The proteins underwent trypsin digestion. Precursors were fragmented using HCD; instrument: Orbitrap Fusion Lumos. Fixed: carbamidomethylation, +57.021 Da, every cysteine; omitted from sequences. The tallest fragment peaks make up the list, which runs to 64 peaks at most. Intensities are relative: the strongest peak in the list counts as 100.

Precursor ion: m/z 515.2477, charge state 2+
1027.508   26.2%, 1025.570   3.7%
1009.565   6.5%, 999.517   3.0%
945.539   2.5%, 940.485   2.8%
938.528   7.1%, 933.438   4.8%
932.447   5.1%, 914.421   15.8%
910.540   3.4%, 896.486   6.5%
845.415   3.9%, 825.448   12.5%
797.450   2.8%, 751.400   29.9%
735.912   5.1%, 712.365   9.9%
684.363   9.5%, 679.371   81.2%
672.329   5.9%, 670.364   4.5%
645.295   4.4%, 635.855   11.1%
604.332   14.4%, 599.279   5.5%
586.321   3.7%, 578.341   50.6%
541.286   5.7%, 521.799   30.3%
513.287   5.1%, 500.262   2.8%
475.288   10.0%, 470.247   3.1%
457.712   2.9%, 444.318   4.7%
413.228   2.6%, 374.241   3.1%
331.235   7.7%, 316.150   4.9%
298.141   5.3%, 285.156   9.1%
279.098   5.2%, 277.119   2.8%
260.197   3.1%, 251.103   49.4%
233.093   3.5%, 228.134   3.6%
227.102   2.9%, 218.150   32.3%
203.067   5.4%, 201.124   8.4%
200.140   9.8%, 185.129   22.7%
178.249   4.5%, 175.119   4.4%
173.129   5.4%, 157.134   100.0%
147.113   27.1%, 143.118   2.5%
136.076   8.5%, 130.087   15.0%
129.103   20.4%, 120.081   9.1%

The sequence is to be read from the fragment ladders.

The 2+ precursor ion, m/z 515.2477, has neutral mass 1028.481 Da.

With water plus a proton (19.018) as the starting point, the y ladder from the C-terminus reads:
y1 147.113: +128.095 = K
y2 260.197: +113.084 = L/I
y3 374.241: +114.044 = N
y4 475.288: +101.047 = T
y5 604.332: +129.044 = E
y6 751.400: +147.068 = F
From the final y ion to the whole peptide (MH+): 278.09 = a gap that fits D + Y, or M + M(+15.99) (order open)

So far the sequence reads {278.09}FETNLK, with masses in place of the unread parts. Each L may be isoleucine.

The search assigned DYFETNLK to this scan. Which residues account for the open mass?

DY accounts for the 278.09 gap (calc. 278.090).
Peptide mass: 1028.481 Da (calculated).

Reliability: almost certain
Labelled peaks:
mz,ion
251.10,a2
751.40,y6
147.11,y1
129.10,y1-H2O
130.09,y1-NH3
604.33,y5
475.29,y4
120.08,imm F
136.08,imm Y
279.10,b2
586.32,y5-H2O
260.20,y2
374.24,y3
Another precursor seems to contribute: VTPEAINFMATHGR (3+, m/z 515.26): y1 175.12, b2 201.12, y4 470.25, y5 541.29, y6 672.33, y8 933.44